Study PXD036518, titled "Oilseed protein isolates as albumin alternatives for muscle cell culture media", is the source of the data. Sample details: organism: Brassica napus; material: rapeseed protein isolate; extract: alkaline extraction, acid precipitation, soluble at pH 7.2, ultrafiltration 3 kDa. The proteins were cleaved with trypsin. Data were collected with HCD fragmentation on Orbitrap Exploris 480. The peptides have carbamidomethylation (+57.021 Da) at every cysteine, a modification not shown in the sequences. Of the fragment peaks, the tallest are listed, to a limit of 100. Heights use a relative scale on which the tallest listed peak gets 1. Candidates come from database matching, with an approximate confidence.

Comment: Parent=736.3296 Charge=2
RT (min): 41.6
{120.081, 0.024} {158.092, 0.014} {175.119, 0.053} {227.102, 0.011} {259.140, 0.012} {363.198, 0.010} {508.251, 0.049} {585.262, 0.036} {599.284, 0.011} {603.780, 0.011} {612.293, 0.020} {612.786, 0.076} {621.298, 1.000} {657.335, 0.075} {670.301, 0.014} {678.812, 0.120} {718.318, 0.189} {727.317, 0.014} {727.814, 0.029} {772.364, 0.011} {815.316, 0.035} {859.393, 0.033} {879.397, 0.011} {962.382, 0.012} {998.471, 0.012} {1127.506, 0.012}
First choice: DDPERSDFFSTR 0.99
Mods: none; Formula: C62H90N18O24; Theoretical neutral mass: 1470.6375 Da; Mass error: +4.8 ppm; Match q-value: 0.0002; Observed mass: 1470.645 Da; Peptide ends: one end was not made by the enzyme; Order not shown by the fragments: P3-E4, S10-T11
Fragment assignments: 120.081: F immonium, 158.092: y1-17, 175.119: y1, 227.102: int(PE), 259.140: y2-17, 363.198: y3, 508.251: y8^2+, 585.262: int(PERSD), 612.293: y10-18^2+, 612.786: y10-17^2+, 621.298: y10^2+, 657.335: y5, 670.301: y11-17^2+, 678.812: y11^2+, 727.317: precursor-18^2+, 727.814: precursor-17^2+, 772.364: y6, 815.316: b7, 859.393: y7, 962.382: b8, 998.471: y8-17, 1127.506: y9-17